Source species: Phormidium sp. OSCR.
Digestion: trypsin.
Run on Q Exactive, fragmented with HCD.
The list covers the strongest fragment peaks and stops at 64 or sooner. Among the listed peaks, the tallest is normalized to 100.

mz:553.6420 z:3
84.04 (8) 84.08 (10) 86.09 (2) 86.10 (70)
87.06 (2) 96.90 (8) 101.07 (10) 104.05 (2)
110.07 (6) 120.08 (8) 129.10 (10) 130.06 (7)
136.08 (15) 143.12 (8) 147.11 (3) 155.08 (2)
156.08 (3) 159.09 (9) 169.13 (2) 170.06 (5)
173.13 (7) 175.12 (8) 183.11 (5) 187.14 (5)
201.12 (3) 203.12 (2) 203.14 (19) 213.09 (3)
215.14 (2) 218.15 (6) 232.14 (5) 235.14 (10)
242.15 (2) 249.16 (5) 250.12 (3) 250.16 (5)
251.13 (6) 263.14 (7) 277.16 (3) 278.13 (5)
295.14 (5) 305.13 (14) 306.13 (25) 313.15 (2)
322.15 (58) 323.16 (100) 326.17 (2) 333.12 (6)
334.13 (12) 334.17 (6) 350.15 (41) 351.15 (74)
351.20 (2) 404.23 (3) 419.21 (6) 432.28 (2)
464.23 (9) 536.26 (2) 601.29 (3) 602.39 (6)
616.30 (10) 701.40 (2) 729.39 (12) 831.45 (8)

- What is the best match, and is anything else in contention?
  KFGAPDIVNDGITIAK
Estimated probability: 99%

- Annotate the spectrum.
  {"84.08": "imm K-NH3", "86.10": "imm L/I", "87.06": "imm N", "120.08": "imm F", "129.10": "y1-H2O", "147.11": "y1", "201.12": "y2-NH3", "218.15": "y2", "404.23": "b4", "432.28": "y4", "602.39": "y6", "616.30": "b6", "701.40": "a7", "729.39": "b7", "831.45": "y8"}